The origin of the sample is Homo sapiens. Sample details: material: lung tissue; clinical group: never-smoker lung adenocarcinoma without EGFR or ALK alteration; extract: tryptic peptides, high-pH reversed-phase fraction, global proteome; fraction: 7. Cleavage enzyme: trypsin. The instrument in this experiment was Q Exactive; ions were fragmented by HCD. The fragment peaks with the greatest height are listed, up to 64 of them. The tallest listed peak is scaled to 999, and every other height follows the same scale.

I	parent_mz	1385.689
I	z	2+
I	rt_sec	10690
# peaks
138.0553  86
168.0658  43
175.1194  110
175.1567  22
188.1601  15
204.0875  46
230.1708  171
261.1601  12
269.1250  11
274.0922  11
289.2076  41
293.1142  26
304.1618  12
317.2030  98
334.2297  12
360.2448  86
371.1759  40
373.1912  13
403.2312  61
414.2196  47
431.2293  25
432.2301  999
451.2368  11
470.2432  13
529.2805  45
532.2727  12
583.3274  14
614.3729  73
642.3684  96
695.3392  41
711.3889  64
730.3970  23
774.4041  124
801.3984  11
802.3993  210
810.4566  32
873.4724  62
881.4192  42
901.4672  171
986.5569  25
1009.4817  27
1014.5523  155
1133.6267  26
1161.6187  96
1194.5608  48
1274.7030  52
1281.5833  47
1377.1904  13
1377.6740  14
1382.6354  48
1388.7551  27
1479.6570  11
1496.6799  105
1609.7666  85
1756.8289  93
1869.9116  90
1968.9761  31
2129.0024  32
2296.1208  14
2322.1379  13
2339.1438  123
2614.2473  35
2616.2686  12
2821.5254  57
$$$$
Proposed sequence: (+229.16)-SDPLC(+57.02)VLFLNTSGQQWYEVER
P(correct): 0.99
Molecular formula: C121[13C]4H189N30[15N]O38S; Matched intensity: 86%; Bonds covered: 19 of 20; Protein: Copine-3 (CPNE3, O75131); Residues: 27-47; Residues the ladder does not order: G13-Q14
Annotation: 175.1194 (y1), 230.1708 (cleaved tag), 261.1601 (int. LF), 289.2076 (a1), 293.1142 (int. YE), 304.1618 (y2), 317.2030 (b1), 371.1759 (int. PLC(+57.02)), 373.1912 (int. LC(+57.02)V), 403.2312 (y3), 414.2196 (b2-18), 432.2301 (b2), 470.2432 (int. PLC(+57.02)V), 529.2805 (b3), 532.2727 (y4), 583.3274 (int. PLC(+57.02)VL), 614.3729 (a4), 642.3684 (b4), 695.3392 (y5), 730.3970 (int. PLC(+57.02)VLF), 774.4041 (a5), 802.3993 (b5), 873.4724 (a6), 881.4192 (y6), 901.4672 (b6), 986.5569 (a7), 1009.4817 (y7), 1014.5523 (b7), 1133.6267 (a8), 1161.6187 (b8), 1194.5608 (y9), 1274.7030 (b9), 1281.5833 (y10), 1377.1904 (prec-17^2), 1382.6354 (y11), 1388.7551 (b10), 1479.6570 (y12-17), 1496.6799 (y12), 1609.7666 (y13), 1756.8289 (y14), 1869.9116 (y15), 1968.9761 (y16), 2129.0024 (y17), 2322.1379 (y19-17), 2339.1438 (y19)